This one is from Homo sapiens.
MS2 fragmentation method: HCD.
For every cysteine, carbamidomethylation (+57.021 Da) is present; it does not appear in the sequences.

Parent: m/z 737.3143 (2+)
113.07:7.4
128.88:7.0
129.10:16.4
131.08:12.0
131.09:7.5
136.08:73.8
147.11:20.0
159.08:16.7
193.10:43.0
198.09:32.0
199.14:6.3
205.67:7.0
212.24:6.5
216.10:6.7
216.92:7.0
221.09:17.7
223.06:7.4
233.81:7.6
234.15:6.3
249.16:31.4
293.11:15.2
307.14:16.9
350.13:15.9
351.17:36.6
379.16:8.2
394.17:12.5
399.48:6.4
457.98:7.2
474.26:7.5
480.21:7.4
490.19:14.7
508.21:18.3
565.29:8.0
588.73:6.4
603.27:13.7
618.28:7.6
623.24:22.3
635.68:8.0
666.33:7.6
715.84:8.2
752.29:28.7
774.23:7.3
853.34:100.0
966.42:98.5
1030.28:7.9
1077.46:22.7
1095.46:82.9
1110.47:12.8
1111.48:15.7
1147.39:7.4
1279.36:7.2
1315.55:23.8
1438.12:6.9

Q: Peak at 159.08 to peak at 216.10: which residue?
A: The gap comes to 57.02. The residue that fits is glycine (G), residue mass 57.02.

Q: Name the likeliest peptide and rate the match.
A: GTGYELTEDNSCK, 0.99

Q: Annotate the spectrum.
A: 129.10 y1-H2O+; 131.08 a2+; 136.08 imm(Y); 147.11 y1+; 159.08 b2+; 193.10 internal GY-CO; 198.09 b3-H2O+; 216.10 b3+; 221.09 internal GY; 293.11 internal YE; 307.14 y2+; 350.13 internal GYE; 351.17 a4+; 379.16 b4+; 394.17 y3+; 480.21 a5+; 490.19 b5-H2O+; 508.21 b5+; 603.27 b6-H2O+; 623.24 y5+; 752.29 y6+; 853.34 y7+; 966.42 b9+; 1077.46 y9-H2O+; 1095.46 y9+; 1315.55 y11+

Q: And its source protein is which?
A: Fibulin-1 (FBLN1, P23142), residues 249 to 261.